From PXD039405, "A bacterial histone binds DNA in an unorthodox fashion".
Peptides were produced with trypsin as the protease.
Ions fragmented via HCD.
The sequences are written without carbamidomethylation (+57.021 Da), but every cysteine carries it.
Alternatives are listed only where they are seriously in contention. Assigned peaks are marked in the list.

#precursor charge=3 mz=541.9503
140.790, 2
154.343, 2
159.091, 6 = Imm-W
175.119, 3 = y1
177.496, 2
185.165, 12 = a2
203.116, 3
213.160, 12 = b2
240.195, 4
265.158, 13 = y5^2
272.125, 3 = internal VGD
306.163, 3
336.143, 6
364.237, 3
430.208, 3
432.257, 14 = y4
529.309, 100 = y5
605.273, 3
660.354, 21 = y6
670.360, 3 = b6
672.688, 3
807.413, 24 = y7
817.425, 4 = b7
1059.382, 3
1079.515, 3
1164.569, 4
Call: IVVGDWFFMPSLGR
Certainty: 0.99
Modifications: none
Calculated mass: 1622.8279 Da
Mass error: +0.7 ppm
Backbone bonds with an ion: 7 of 13
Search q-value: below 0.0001
Protein match: Alginate export domain-containing protein (B9G79_02685, A0A1Z3N565)
Observed mass: 1622.829 Da
Order not shown by the fragments: I1-V2, V3-W6, S11-G13